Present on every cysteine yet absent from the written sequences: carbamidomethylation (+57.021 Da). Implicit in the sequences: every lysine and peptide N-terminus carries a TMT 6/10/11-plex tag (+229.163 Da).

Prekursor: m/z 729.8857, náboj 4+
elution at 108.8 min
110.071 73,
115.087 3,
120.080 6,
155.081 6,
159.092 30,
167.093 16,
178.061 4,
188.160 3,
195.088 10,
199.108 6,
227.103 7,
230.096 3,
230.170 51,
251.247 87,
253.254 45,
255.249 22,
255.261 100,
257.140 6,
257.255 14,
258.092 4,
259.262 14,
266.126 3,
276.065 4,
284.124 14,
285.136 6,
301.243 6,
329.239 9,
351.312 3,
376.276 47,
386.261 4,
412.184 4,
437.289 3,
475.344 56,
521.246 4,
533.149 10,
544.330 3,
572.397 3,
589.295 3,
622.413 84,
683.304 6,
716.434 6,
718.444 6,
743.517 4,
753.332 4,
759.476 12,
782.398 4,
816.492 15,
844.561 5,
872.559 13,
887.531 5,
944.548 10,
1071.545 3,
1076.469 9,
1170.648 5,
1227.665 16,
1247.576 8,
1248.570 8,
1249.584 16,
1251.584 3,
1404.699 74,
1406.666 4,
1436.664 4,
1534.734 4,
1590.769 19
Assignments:
376.276 y1
475.344 y2
622.413 y3
759.476 y4
816.492 y5
887.531 y6
944.548 y7
1170.648 y9
1227.665 y10
329.239 b1
386.261 b2
743.517 b3
872.559 b4
1404.699 b8
1590.769 b9
301.243 a1
844.561 a4
155.081 internal GP
167.093 internal GH-CO
195.088 internal GH
199.108 internal EP-CO
227.103 internal EP
230.096 internal PC-CO
257.140 internal HF-CO
258.092 internal PC
266.126 internal AGH
276.065 internal CD
284.124 internal GPE
285.136 internal HF
412.184 internal PEGAG
533.149 internal PCCD
544.330 internal GKE
110.071 immonium H
120.080 immonium F
159.092 immonium W
230.170 tag ion
Peptide call: VGKEPCCDWVGPEGAGHFVK
Probability: 99%
Bonds covered: 15 of 19; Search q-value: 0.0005; Species: Mytilus galloprovincialis; Stretches of unproven order: P5-D8, P12-E13

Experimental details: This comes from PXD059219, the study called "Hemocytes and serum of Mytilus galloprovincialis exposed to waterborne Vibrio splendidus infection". The sample was obtained from Mytilus galloprovincialis. Hemolymph pools centrifuged into hemocytes and serum; urea/thiourea/CHAPS lysis, acetone precipitation, TCEP/IAA, trypsin digestion; TMT-10plex labelling (5 control, 5 infected), high-pH reversed-phase fractionation into 8 fractions; nanoLC-MS/MS on LTQ-Orbitrap Elite. Conditions of this sample: run type: fraction series; material: hemocytes; tmt mix: 5 control and 5 Vibrio splendidus infected pools; fraction: high pH fraction 6. The enzyme used for digestion was trypsin. The instrument was LTQ Orbitrap Elite.